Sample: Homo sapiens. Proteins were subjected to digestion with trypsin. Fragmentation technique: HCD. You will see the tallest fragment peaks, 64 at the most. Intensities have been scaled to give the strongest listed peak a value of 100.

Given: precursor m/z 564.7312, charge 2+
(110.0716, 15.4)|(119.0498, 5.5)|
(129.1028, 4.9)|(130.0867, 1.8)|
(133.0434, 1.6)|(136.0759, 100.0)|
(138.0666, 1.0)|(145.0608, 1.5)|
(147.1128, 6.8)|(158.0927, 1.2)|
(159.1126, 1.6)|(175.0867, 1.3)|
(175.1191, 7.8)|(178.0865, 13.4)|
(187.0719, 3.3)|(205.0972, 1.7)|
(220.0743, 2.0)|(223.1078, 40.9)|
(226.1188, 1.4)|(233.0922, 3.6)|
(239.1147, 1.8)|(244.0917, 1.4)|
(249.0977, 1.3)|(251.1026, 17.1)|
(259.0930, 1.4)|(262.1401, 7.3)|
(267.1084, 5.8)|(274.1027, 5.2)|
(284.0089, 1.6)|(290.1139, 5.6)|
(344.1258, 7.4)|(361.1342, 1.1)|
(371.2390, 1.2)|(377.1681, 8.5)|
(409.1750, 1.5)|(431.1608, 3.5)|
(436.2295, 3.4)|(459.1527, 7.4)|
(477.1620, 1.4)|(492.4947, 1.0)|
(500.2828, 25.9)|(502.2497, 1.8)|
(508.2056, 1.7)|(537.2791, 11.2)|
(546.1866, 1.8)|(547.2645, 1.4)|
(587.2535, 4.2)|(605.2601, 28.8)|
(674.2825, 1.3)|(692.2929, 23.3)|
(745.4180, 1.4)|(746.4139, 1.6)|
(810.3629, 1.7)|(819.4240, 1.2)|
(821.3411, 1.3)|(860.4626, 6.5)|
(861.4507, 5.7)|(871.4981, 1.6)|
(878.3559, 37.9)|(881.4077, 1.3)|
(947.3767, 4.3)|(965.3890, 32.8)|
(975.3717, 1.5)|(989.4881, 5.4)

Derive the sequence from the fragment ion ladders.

Precursor neutral mass is 1127.448 Da (m/z 564.7312, charge state 2+).

y ions: C-terminus first, starting mass water plus a proton (19.018):
y1 147.1128: +128.0950 = K
y2 262.1401: +115.0273 = D
y3 377.1681: +115.0280 = D
y4 508.2056: +131.0375 = M
y5 605.2601: +97.0545 = P
y6 692.2929: +87.0328 = S
y7 821.3411: +129.0482 = E
y8 878.3559: +57.0148 = G
y9 965.3890: +87.0331 = S
Last y -> MH+ (whole peptide): 163.07 = Y

The spectrum matches YSGESPMDDK, whose calculated mass is 1127.444 Da.

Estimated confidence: 99%
Ions assigned: y1 at 147.1128 | y2 at 262.1401 | y3 at 377.1681 | y4 at 508.2056 | y5 at 605.2601 | y6 at 692.2929 | y7 at 821.3411 | y8 at 878.3559 | y9 at 965.3890 | b2 at 251.1026 | y1-18 at 129.1028 | y1-17 at 130.0867 | y5-18 at 587.2535 | y6-18 at 674.2825 | y9-18 at 947.3767 | b2-18 at 233.0922 | b3-18 at 290.1139 | a2 at 223.1078 | internal SG at 145.0608 | internal GE at 187.0719 | internal SGE at 274.1027 | internal PMD at 344.1258 | internal SGES at 361.1342 | internal SPMD at 431.1608 | internal PMDD at 459.1527 | Imm-Y at 136.0759